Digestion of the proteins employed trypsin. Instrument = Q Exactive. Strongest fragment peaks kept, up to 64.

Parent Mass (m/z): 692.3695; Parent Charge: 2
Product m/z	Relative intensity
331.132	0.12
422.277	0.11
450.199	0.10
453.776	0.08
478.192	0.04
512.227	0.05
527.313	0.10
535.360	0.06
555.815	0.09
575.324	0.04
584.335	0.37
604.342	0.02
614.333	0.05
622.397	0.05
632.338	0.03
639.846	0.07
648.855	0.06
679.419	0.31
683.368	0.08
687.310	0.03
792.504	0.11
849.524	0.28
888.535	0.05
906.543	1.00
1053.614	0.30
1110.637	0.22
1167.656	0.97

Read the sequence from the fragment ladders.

The precursor at m/z 692.3695, charge 2+, has a neutral mass of 1382.724 Da.

Starting from water plus a proton (19.018), the y series reads from the C-terminus:
y? 422.277: +403.259 = unidentified residues
y? 535.360: +113.083 = L/I
y? 622.397: +87.037 = S
y? 679.419: +57.022 = G
y? 792.504: +113.085 = L/I
y? 849.524: +57.020 = G
y? 906.543: +57.019 = G
y? 1053.614: +147.071 = F
y? 1110.637: +57.023 = G
y? 1167.656: +57.019 = G
Delta mass, final y ion to intact peptide (MH+): 216.08 = a mass that would fit D + T, or E + S

Result: <216.08>GGFGGLGSL<403.259>, incomplete where a mass is shown. L = Leu or Ile.

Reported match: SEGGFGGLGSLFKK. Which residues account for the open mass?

- SE: calculated 216.075, observed 216.08
- FKK: calculated 403.258, observed 403.259
Peptide mass: 1382.719 Da (calculated).

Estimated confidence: confident, 99%
Labelled peaks: 422.277 -> y(3) +FKK, 535.360 -> y(4) +L, 622.397 -> y(5) +S, 679.419 -> y(6) +G, 792.504 -> y(7) +L, 849.524 -> y(8) +G, 906.543 -> y(9) +G, 453.776 -> y(9)++, 1053.614 -> y(10) +F, 527.313 -> y(10)++, 1110.637 -> y(11) +G, 555.815 -> y(11)++, 1167.656 -> y(12) +G, 584.335 -> y(12)++, 648.855 -> y(13)++ +E, 478.192 -> b(5), 888.535 -> y(9)-H2O, 575.324 -> y(12)-H2O++, 639.846 -> y(13)-H2O++, 687.310 -> b(8)-H2O, 450.199 -> a(5), 683.368 -> prec-H2O++